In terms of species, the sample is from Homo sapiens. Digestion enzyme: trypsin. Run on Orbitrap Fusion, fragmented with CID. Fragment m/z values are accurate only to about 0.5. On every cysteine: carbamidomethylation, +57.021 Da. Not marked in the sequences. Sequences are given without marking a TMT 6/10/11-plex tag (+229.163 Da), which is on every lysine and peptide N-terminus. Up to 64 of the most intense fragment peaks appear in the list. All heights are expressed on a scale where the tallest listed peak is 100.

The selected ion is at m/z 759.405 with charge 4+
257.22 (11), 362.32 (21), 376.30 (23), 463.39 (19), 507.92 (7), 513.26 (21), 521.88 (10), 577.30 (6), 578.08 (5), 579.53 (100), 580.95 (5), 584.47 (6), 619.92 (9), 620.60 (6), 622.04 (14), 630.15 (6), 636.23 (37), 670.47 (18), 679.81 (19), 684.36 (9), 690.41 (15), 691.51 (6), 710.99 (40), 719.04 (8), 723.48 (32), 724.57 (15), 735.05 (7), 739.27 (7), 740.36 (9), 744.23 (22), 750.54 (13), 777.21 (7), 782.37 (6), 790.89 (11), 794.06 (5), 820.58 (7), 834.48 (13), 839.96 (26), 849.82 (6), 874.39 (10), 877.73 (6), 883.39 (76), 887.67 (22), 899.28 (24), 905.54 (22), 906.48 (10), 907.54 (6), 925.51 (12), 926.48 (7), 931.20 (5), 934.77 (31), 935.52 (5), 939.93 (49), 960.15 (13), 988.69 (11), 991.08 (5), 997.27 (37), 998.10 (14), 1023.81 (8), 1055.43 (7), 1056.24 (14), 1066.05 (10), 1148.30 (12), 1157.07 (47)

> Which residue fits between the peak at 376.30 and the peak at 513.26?
It works out to 136.96, which fits histidine (H) (residue mass 137.06).

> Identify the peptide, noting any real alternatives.
FSLLSQHDISFYEALESDPLHK
ID confidence: 0.99

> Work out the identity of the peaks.
* 376.30 = y1+
* 513.26 = y2+
* 257.22 = y2++
* 723.48 = y4+
* 362.32 = y4++
* 925.51 = y6+
* 463.39 = y6++
* 584.47 = y8++
* 619.92 = y9++
* 684.36 = y10++
* 883.39 = y13++
* 939.93 = y14++
* 997.27 = y15++
* 710.99 = y16+++
* 577.30 = b3+
* 690.41 = b4+
* 905.54 = b6+
* 521.88 = b7++
* 579.53 = b8++
* 636.23 = b9++
* 834.48 = b12++
* 899.28 = b13++
* 934.77 = b14++
* 991.08 = b15++
* 1055.43 = b16++
* 820.58 = y5-H2O+
* 691.51 = b4+ isotope
* 724.57 = y4+ isotope
* 906.48 = b6+ isotope
* 926.48 = y6+ isotope

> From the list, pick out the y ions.
y1, y2, y4, y6, y8, y9, y10, y13, y14, y15 and y16.

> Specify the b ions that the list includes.
b3, b4, b6, b7, b8, b9, b12, b13, b14, b15 and b16.